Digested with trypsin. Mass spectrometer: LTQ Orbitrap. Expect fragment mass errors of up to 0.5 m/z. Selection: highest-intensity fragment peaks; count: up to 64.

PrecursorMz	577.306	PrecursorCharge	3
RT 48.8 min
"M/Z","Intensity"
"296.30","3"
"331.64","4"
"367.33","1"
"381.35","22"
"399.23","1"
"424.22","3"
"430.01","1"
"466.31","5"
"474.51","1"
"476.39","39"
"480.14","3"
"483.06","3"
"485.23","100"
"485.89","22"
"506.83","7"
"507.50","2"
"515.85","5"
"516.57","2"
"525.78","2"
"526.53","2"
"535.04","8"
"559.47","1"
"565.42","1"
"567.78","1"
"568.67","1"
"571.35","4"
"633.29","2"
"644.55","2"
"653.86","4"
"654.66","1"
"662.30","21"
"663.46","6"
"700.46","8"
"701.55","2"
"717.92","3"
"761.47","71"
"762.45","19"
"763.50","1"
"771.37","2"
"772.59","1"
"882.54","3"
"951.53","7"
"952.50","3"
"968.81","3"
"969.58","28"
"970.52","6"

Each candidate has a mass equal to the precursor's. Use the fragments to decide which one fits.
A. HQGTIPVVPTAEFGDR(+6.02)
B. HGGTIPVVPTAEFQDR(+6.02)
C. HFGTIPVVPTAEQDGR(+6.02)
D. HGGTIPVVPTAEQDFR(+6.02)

Answer: B (HGGTIPVVPTAEFQDR(+6.02)). A count of matched b and y ions gives 7 for A, 19 for B, 3 for C and 17 for D.

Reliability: 99%
Interpreted peaks:
y8^2: 485.23
b8: 761.47
y8-18^2: 476.39
y8: 969.58
b8^2: 381.35
b7: 662.30
b8 13C: 762.45
y9^2: 535.04
y5: 700.46
b11-18^2: 506.83
y8-18: 951.53
b7 13C: 663.46
y8 13C: 970.52
b5: 466.31
b11^2: 515.85
b13^2: 653.86
b14^2: 717.92
y3: 424.22
y2: 296.30
y5 13C: 701.55